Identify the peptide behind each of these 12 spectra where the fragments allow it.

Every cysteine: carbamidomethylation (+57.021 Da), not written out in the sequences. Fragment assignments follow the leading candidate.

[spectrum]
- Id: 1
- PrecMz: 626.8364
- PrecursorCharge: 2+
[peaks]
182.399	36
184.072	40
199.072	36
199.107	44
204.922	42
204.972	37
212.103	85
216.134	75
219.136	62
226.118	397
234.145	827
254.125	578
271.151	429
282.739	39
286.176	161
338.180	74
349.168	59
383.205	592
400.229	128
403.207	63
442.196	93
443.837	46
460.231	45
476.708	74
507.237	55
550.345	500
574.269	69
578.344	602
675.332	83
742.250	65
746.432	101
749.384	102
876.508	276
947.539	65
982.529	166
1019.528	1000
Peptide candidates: unidentified

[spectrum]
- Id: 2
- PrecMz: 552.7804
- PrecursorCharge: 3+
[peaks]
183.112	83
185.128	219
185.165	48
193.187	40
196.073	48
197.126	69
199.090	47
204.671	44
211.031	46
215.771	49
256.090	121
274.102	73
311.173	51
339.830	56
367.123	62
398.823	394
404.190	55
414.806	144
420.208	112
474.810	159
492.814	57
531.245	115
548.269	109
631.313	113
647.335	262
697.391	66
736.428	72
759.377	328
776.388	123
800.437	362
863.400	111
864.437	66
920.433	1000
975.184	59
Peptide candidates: no confident match

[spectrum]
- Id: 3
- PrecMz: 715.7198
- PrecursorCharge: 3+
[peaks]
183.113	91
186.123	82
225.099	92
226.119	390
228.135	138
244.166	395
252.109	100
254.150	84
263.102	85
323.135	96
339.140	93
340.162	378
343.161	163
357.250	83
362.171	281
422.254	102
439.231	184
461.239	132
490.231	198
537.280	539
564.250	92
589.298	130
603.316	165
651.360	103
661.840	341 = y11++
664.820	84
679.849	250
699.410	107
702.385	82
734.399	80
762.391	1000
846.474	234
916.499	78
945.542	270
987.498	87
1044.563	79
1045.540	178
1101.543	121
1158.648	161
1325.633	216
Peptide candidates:
1. TLTLPSLPLNSADEIYELR	40%

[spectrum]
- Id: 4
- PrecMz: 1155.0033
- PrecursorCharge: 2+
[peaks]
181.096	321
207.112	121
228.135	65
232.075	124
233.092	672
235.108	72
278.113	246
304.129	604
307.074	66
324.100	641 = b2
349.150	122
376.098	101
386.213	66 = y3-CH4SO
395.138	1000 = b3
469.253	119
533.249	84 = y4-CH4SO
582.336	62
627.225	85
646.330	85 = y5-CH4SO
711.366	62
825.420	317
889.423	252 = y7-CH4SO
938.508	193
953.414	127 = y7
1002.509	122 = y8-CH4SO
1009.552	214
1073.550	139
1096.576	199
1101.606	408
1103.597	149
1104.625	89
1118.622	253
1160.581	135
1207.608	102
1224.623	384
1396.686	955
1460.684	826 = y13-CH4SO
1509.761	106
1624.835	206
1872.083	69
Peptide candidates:
1. YCAYNIGDQSAINELM[+15.9949]QM[+15.9949]R	60%

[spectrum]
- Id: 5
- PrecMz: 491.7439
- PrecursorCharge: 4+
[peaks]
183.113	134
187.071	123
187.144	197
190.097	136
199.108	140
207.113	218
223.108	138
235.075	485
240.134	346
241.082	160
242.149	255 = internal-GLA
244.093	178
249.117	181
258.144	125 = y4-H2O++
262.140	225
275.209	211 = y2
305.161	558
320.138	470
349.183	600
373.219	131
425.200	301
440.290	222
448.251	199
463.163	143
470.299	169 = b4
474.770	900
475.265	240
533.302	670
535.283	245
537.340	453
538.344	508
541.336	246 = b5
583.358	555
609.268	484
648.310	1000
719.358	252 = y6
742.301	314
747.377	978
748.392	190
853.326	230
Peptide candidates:
1. KLEVAM[+15.9949]EEEGLADEEKK	90%
Chemical formula: C82H138N20O33S
Precursor mass error: +0.5 ppm
Explained intensity: 9%
Taxon: Homo sapiens

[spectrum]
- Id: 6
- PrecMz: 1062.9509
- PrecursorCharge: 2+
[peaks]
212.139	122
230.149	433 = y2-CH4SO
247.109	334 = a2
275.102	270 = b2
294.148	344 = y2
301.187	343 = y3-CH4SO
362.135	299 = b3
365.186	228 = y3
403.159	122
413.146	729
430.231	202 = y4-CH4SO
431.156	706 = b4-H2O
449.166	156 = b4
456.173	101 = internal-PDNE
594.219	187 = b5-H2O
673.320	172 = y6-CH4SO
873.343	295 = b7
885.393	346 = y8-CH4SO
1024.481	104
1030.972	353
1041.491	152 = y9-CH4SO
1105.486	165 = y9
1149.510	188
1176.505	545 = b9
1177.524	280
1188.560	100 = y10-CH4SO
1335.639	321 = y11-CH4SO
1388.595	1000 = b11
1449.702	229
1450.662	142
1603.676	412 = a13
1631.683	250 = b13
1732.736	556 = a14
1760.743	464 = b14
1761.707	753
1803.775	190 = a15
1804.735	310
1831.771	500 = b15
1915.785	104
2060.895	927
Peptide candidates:
1. [-17.0265]-QYSSYNFFRPDNEEAM[+15.9949]K	99%
Chemical formula: C94H129N23O32S
Precursor mass error: -1.0 ppm
Explained intensity: 68%
Taxon: Homo sapiens

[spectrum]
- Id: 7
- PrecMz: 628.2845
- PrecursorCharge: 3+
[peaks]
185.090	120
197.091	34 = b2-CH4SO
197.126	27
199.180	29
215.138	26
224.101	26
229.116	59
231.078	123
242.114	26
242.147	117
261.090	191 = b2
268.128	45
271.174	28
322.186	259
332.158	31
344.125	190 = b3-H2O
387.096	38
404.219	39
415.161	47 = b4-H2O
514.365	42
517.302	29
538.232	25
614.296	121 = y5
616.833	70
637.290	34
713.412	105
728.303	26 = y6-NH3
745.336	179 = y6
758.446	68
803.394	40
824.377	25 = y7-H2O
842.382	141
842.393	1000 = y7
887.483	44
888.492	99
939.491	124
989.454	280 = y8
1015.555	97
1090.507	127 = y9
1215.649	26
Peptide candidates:
1. [+42.0106]-AM[+15.9949]TAGTTTTFPMSNHTR	90%
Chemical formula: C77H123N23O28S2
Precursor mass error: -1.7 ppm
Explained intensity: 53%
Taxon: Homo sapiens

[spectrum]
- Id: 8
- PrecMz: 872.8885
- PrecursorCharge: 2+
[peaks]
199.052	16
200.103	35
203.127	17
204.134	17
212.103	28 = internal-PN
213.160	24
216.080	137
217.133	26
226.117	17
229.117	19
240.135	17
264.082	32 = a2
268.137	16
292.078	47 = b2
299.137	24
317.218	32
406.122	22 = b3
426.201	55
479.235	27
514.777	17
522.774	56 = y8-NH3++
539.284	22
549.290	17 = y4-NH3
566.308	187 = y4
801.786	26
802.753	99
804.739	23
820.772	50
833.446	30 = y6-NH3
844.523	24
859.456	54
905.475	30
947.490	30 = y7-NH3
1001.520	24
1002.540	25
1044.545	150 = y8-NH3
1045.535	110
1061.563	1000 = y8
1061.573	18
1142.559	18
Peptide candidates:
1. CMNYDPNQRPFFR	90%
Chemical formula: C76H109N23O21S2
Precursor mass error: +0.8 ppm
Explained intensity: 61%
Taxon: Homo sapiens

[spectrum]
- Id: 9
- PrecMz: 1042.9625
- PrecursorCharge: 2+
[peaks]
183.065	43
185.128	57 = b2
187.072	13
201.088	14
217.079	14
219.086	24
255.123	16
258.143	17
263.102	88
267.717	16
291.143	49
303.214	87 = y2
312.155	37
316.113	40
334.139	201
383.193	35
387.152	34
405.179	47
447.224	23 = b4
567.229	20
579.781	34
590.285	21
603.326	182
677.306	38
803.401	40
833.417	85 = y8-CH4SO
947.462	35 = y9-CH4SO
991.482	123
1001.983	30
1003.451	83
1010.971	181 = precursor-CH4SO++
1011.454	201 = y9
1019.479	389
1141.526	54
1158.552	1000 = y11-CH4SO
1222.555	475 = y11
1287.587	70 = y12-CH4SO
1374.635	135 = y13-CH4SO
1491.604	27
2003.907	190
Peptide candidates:
1. IAFDAESEPNNSSGSM[+15.9949]EKR	90%
Chemical formula: C84H133N25O35S
Precursor mass error: -0.6 ppm
Explained intensity: 55%
Taxon: Homo sapiens

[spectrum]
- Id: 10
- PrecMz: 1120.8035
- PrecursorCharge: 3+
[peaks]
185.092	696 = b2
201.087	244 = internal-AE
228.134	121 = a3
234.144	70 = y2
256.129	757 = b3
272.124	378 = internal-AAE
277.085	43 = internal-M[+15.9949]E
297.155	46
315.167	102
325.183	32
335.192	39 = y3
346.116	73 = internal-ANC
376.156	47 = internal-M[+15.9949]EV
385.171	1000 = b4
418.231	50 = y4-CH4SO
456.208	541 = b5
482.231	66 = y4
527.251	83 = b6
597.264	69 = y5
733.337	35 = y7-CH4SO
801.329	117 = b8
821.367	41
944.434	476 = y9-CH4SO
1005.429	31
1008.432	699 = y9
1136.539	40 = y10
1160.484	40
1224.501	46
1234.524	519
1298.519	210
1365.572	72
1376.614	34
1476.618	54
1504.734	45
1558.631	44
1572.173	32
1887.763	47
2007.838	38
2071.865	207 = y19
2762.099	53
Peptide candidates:
1. [+42.0106]-AAAEAANCIM[+15.9949]EVSCGQAESSEKPNAEDM[+15.9949]TSK	90%
Chemical formula: C131H214N38O57S4
Precursor mass error: -0.3 ppm
Explained intensity: 80%

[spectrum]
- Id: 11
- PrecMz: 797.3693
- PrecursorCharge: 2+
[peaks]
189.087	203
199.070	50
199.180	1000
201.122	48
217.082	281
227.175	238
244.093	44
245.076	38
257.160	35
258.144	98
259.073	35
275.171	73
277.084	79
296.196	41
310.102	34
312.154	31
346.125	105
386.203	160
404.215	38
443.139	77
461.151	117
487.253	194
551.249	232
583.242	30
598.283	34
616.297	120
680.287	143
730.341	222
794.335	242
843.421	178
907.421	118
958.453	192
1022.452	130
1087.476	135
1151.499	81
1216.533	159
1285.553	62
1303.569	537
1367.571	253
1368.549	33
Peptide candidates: unidentified

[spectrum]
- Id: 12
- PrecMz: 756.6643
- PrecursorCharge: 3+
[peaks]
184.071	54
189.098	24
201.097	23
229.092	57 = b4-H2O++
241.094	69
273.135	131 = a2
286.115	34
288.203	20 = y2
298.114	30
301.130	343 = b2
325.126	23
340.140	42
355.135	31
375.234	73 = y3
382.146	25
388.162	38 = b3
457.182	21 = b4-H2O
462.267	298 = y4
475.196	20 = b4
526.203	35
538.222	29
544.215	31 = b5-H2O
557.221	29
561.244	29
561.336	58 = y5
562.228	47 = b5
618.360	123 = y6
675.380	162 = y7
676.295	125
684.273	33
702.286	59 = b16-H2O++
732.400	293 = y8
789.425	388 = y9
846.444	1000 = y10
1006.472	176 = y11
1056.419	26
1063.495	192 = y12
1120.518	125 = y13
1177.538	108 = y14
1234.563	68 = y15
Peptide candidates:
1. HYSSSRSGGGGGGGGCGGGGGVSSLR selected as M+1	90%
Chemical formula: C87H139N35O35S
Explained intensity: 85%

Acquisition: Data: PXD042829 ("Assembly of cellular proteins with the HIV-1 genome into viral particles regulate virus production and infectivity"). The sample derives from Homo sapiens. Proteins were subjected to digestion with trypsin. The measurements were made on Q Exactive. The peak lists were processed by MaxQuant, which moves fragments of known charge to their 1+ m/z.